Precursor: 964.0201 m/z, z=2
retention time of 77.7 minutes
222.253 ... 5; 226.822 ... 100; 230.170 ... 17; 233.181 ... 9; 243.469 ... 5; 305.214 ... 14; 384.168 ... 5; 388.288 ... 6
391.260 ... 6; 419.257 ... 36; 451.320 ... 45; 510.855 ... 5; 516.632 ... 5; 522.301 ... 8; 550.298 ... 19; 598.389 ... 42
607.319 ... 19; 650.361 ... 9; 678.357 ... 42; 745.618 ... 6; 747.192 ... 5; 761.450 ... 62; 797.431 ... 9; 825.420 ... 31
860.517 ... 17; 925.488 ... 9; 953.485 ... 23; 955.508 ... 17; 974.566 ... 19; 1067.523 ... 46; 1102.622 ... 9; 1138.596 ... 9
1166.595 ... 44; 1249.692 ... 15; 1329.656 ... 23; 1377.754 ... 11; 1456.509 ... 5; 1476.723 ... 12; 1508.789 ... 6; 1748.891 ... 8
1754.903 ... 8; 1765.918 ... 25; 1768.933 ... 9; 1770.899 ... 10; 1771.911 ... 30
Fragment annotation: y1 at 451.320; y2 at 598.389; y3 at 761.450; y4 at 860.517; y5 at 974.566; y6 at 1102.622; y7 at 1249.692; y9 at 1377.754; y10 at 1508.789; b1 at 419.257; b2 at 550.298; b3 at 607.319; b4 at 678.357; b5 at 825.420; b6 at 953.485; b7 at 1067.523; b8 at 1166.595; b9 at 1329.656; b10 at 1476.723; a1 at 391.260; a2 at 522.301; a4 at 650.361; a5 at 797.431; a6 at 925.488; a8 at 1138.596; prec-17^2+ at 955.508; cleaved tag at 305.214
Possible sequences:
1. [TMTpro]-NMGAFQNVYFK[TMTpro] (near certain, 99%)
Modifications: a TMTpro tag on the N-terminus and a TMTpro tag on K11
Theoretical neutral mass: 1926.0319 Da
Precursor error: -3.2 ppm
Explained intensity: 70%
Bond coverage: 10 of 10
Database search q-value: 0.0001
Protein: oxoglutarate dehydrogenase (succinyl-transferring) (sucA, Q6MJP2)
Protein positions: 844-854
Stretches of unproven order: none

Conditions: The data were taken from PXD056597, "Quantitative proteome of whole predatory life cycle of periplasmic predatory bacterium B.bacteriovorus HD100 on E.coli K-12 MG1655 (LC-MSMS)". The sample was sourced from Bdellovibrio bacteriovorus HD100. Experimental condition: strain: HD100 and K-12 MG1655; material: cell pellet; genotype: wild type; medium: Ca/HEPES buffer. The proteins were cleaved with trypsin. The instrument used was Orbitrap Fusion Lumos.